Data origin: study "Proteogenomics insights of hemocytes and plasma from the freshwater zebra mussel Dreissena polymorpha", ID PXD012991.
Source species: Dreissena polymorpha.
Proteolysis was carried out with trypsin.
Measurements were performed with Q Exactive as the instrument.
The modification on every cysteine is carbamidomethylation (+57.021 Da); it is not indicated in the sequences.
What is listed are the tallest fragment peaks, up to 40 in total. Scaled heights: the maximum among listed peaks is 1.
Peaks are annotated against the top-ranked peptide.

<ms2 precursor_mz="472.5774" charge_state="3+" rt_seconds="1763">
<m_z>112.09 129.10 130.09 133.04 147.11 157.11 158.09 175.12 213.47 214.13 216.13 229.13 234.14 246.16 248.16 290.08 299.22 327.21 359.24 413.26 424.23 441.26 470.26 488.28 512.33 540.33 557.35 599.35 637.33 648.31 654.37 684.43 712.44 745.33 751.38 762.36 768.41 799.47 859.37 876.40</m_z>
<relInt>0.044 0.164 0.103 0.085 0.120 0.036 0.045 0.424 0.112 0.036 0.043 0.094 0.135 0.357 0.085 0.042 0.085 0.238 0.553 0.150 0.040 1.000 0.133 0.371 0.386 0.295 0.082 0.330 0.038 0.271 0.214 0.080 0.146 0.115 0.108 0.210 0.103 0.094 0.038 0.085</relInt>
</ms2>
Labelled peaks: 441.26 b4 | 359.24 y3 | 175.12 y1 | 512.33 a5 | 488.28 y4 | 246.16 y2 | 540.33 b5 | 648.31 y5 | 327.21 b3 | 654.37 b6 | 762.36 y6 | 413.26 a4 | 745.33 y6-NH3 | 768.41 b7 | 229.13 y2-NH3 | 299.22 a3 | 876.40 y7 | 133.04 C(cam) immonium | 158.09 y1-NH3 | 112.09 R-NH3 immonium | 290.08 CE internal | 424.23 b4-NH3 | 859.37 y7-NH3 | 157.11 y1-H2O | 214.13 b2
Proposed peptide: RGLNVNNCEIAR [secure]
Calculated monoisotopic mass: 1414.7099 Da
Precursor error: +0.3 ppm
Intensity explained: 75%
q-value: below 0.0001
Protein: Coronin (DPMN_178952, A0A9D4EDQ1)
Location: 322-333
Taxon: Dreissena polymorpha
Residues the ladder does not order: R1-G2